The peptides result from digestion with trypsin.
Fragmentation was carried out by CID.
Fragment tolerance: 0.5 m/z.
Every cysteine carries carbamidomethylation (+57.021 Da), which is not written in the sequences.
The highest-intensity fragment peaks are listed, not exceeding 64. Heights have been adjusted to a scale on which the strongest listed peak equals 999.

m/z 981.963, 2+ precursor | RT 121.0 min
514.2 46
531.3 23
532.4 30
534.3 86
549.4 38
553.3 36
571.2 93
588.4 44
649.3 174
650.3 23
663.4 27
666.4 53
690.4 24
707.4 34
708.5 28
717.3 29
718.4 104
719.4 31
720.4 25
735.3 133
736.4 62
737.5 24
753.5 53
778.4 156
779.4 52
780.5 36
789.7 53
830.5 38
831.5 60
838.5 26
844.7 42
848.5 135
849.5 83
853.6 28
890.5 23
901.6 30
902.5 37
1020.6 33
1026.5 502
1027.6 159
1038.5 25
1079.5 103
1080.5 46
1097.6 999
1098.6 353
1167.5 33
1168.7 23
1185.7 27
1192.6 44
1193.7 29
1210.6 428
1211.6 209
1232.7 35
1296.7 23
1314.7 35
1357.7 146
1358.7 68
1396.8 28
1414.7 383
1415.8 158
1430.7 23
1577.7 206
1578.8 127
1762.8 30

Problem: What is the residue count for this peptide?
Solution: 18 residues in total.

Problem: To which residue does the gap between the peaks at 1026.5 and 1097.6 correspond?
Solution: Between the peaks lies a gap of 71.1, matching alanine (A), for which the residue mass is 71.0.

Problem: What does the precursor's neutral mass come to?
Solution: 1961.911 Da, calculated as (m/z − 1.00728) × 2.

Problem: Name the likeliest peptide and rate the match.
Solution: SIGQYGFIATFEDSEGNK 0.99

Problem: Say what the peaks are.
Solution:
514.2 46 n/a
531.3 23 b_5-H2O
532.4 30 b_5-NH3
534.3 86 y_5
549.4 38 n/a
553.3 36 n/a
571.2 93 n/a
588.4 44 b_6-H2O
649.3 174 y_6
650.3 23 y_6 13C
663.4 27 n/a
666.4 53 n/a
690.4 24 n/a
707.4 34 n/a
708.5 28 n/a
717.3 29 n/a
718.4 104 n/a
719.4 31 n/a
720.4 25 n/a
735.3 133 b_7-H2O
736.4 62 n/a
737.5 24 n/a
753.5 53 b_7
778.4 156 y_7
779.4 52 y_7 13C
780.5 36 n/a
789.7 53 n/a
830.5 38 n/a
831.5 60 n/a
838.5 26 a_8
844.7 42 n/a
848.5 135 b_8-H2O
849.5 83 n/a
853.6 28 y_15++
890.5 23 n/a
901.6 30 n/a
902.5 37 n/a
1020.6 33 b_10-H2O
1026.5 502 y_9
1027.6 159 y_9 13C
1038.5 25 b_10
1079.5 103 y_10-H2O
1080.5 46 n/a
1097.6 999 y_10
1098.6 353 y_10 13C
1167.5 33 n/a
1168.7 23 n/a
1185.7 27 b_11
1192.6 44 y_11-H2O
1193.7 29 n/a
1210.6 428 y_11
1211.6 209 y_11 13C
1232.7 35 n/a
1296.7 23 b_12-H2O
1314.7 35 b_12
1357.7 146 y_12
1358.7 68 y_12 13C
1396.8 28 y_13-H2O
1414.7 383 y_13
1415.8 158 y_13 13C
1430.7 23 n/a
1577.7 206 y_14
1578.8 127 y_14 13C
1762.8 30 y_16

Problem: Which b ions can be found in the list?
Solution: b7, b10, b11 and b12.

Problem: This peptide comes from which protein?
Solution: Putative glyoxalase (Bd1403, Q6MN58, Bdellovibrio bacteriovorus), residues 97 to 114.

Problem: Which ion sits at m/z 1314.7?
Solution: What appears at m/z 1314.7 is b_12, namely the first 12 residues (SIGQYGFIATFE), charge 1+.

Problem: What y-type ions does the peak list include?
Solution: y5, y6, y7, y9, y10, y11, y12, y13, y14, y15 and y16.